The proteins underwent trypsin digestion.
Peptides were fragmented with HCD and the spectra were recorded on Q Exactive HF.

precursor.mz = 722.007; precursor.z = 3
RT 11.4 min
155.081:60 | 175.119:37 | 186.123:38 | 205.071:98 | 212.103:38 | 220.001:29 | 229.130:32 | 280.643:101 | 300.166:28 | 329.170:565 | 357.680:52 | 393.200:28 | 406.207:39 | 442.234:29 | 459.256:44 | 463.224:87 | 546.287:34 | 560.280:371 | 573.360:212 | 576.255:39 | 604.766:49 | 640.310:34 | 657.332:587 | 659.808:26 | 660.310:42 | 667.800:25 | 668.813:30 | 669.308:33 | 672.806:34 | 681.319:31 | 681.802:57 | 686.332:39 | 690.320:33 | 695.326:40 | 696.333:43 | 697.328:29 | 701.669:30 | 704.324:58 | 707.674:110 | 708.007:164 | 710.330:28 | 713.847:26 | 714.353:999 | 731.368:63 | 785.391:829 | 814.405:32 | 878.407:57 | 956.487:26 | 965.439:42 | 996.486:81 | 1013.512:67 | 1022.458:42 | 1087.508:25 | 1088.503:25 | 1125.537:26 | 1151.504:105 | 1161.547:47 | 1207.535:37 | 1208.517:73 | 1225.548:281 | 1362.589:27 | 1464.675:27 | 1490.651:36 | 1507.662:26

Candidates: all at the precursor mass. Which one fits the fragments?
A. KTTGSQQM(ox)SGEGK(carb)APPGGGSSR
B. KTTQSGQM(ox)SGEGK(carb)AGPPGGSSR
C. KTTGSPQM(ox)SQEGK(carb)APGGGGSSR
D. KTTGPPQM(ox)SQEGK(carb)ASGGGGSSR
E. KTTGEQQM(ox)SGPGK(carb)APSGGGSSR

The answer is KTTQSGQM(ox)SGEGK(carb)AGPPGGSSR, option B.

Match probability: 90%
Peak annotations:
155.081	internal GP
175.119	y1
212.103	internal PGG
229.130	internal GK(carb)
280.643	y6²⁺
300.166	internal GK(carb)A
329.170	y7²⁺
357.680	y8²⁺
393.200	y9²⁺
406.207	y4
442.234	b4-NH3
459.256	b4
463.224	y5
546.287	b5
560.280	y6
576.255	b11²⁺
604.766	b12²⁺
640.310	y7-NH3
657.332	y7
681.802	b13-NH3²⁺
690.320	b13²⁺
697.328	y8-NH3
714.353	y8
731.368	b7
785.391	y9
814.405	b8-CH4SO
878.407	b8
956.487	y10
965.439	b9
996.486	y11-NH3
1013.512	y11
1022.458	b10
1087.508	b11-CH4SO
1088.503	b11-CH4SO iso1
1125.537	y12-NH3
1151.504	b11
1208.517	b12
1362.589	b13-NH3
1490.651	b15-NH3